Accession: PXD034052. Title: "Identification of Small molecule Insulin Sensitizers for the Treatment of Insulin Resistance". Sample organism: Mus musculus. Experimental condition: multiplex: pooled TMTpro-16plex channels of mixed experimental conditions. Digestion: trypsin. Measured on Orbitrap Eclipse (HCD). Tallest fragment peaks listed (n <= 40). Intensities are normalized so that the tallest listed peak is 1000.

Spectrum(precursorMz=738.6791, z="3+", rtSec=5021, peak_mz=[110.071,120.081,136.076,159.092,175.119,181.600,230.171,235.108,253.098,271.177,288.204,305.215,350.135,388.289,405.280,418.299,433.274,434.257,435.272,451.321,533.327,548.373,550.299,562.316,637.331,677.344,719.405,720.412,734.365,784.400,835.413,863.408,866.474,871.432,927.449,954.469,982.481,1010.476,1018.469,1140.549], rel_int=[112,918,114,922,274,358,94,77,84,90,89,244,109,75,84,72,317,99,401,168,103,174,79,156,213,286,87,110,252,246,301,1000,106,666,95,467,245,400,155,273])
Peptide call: [+304.2071]-QEDGEFWM[+15.9949]SFSDFLR (0.99)
Mods: a TMTpro tag on the N-terminus and oxidation on M8
Mass error: +4.3 ppm
Matched intensity: 82%
Cleavages seen: 14 of 14
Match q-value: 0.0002
Precursor neutral mass: 2213.015 Da
Fragment matches:
imm F	120.081
imm W	159.092
y1	175.119
SF internal	235.108
y2-NH3	271.177
y2	288.204
tag ion	305.215
FSD internal	350.135
a1	405.280
b1	433.274
y3	435.272
y4	550.299
b2	562.316
y5	637.331
b3	677.344
b4	734.365
y6	784.400
a5	835.413
b5	863.408
y7	871.432
y8-CH4SO	954.469
a6	982.481
b6	1010.476
y8	1018.469
y9-CH4SO	1140.549